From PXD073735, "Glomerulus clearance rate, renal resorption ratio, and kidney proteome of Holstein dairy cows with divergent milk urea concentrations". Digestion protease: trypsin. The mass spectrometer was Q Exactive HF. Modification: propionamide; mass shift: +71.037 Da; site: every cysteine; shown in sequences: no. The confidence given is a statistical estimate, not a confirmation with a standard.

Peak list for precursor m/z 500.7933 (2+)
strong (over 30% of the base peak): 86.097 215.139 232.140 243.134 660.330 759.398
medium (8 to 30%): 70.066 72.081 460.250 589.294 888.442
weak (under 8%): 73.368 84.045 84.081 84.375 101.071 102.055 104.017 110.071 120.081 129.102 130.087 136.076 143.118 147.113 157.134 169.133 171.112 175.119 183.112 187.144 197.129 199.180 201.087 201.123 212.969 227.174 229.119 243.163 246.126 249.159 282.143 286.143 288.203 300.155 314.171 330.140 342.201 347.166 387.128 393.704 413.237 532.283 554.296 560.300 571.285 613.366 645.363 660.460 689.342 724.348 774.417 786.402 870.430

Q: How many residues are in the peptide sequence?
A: It has 9 residues.

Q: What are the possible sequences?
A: ILELSAQAR (prob. 95%)

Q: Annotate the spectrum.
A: 175.12 -> y1 +R | 532.28 -> y5 | 645.36 -> y6 +L | 774.42 -> y7 +E | 227.17 -> b2 +IL | 199.18 -> a2 | 84.05 -> Imm-E-18 | 86.10 -> Imm-L/I | 101.07 -> Imm-Q | 102.06 -> Imm-E
Probable second peptide in the scan: IEVAELDGR, 2+, precursor 501.27. Ions: 232.14 -> y2 | 243.13 -> b2 | 342.20 -> b3 | 347.17 -> y3 | 413.24 -> b4 | 460.25 -> y4 | 589.29 -> y5 | 660.33 -> y6 | 759.40 -> y7 | 888.44 -> y8